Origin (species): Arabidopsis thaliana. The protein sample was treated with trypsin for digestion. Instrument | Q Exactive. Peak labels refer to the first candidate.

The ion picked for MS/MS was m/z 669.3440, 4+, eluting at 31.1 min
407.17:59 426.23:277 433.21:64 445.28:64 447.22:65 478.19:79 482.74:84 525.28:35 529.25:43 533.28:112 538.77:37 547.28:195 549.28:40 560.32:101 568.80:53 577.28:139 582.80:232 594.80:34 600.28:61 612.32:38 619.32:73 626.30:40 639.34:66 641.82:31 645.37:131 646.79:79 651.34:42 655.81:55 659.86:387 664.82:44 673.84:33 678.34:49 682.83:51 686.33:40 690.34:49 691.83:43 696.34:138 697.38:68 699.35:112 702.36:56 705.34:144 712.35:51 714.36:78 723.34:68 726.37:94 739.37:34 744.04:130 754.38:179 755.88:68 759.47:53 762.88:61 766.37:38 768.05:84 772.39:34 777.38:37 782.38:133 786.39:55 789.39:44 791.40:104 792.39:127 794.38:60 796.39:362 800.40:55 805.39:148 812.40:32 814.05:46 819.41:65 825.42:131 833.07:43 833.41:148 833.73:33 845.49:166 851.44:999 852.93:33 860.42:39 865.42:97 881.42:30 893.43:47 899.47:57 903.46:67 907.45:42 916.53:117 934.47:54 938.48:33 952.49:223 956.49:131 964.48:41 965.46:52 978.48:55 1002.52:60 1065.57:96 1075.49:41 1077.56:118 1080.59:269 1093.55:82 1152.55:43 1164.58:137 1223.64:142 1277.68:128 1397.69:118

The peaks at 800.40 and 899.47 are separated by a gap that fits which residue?
The gap is 99.07, which matches valine (V), residue mass 99.07.

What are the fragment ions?
  445.28 y4
  754.38 y7
  851.44 y8
  426.23 y8(2+)
  952.49 y9
  1065.57 y10
  533.28 y10(2+)
  1223.64 y12
  612.32 y12(2+)
  1397.69 y13
  699.35 y13(2+)
  755.88 y14(2+)
  791.40 y15(2+)
  714.36 y20(3+)
  1152.55 y21(2+)
  792.39 y22(3+)
  825.42 y23(3+)
  619.32 y23(4+)
  800.40 b7
  899.47 b8
  956.49 b9
  1093.55 b10
  547.28 b10(2+)
  1164.58 b11
  582.80 b11(2+)
  1277.68 b12
  639.34 b12(2+)
  726.37 b13(2+)
  805.39 b15(2+)
  744.04 b21(3+)
  833.41 y8-H2O
  934.47 y9-H2O
  690.34 y13-H2O(2+)
  782.38 b7-H2O
  938.48 b9-H2O
  796.39 b15-H2O(2+)
  852.93 b16-H2O(2+)
  903.46 b17-H2O(2+)
  407.17 int(PGHD)
  529.25 int(YHEV)
  577.28 int(PGHDAV)

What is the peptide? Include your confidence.
SLVAYHEVGHAIC(pam)GTLTPGHDAVQK
Assignment confidence: 0.90